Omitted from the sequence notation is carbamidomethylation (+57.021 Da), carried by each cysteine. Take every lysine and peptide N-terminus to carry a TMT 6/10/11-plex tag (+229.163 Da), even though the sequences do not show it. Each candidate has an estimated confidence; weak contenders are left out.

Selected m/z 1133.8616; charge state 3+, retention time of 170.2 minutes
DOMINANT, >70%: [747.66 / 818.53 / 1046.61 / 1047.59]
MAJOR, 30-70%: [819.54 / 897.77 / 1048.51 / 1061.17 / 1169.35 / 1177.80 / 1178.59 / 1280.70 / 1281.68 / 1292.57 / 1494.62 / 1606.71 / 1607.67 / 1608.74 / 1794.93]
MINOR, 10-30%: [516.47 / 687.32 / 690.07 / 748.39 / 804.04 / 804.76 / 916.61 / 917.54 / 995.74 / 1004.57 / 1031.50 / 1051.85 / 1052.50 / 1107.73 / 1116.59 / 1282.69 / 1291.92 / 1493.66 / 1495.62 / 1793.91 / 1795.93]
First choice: RWDNDDMTDDIPESSLFSPMPSEEK (highly likely)
Modified residues: only the fixed ones
Formula: C140[13C]8H225N33[15N]2O52S2
Monoisotopic mass: 3398.5688 Da
Explained intensity: 57%
Cleavages seen: 9 of 24
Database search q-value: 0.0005
Protein match: Anillin (ANLN, Q9NQW6)
Neutral mass: 3398.563 Da
Order taken from the database: R1-D3, N4-D5, M7-D9, P12-L16, F17-S18, P19-M20, P21-K25
Peak annotations: 818.53 y5, 1046.61 y7, 1280.70 y9, 1793.91 y14, 897.77 y14++, 687.32 b3, 916.61 b5, 1031.50 b6, 516.47 b6++, 690.07 b9++, 1493.66 b10, 747.66 b10++, 1606.71 b11, 804.04 b11++, 1177.80 b18++, 1291.92 b20++, 1116.59 y8-NH3, 1051.85 b16-H2O++ or b16-NH3++, 819.54 y5 13C, 1047.59 y7 13C, 1281.68 y9 13C

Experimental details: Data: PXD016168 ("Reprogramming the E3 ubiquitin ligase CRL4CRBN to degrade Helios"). Organism(s): Homo sapiens. The sample: run type: fraction series; strain: Jurkat; material: cells; health: T-cell acute lymphoblastic leukemia cell line; time: 4 hours; tmt channels: vehicle (DMSO) x3, ALV1 1 µM, ALV2 1 µM; fraction: 24. Digestion was done with trypsin. Instrument used: Orbitrap Fusion Lumos. Fragmentation used: CID. MS2 resolution: low (0.5 m/z tolerance).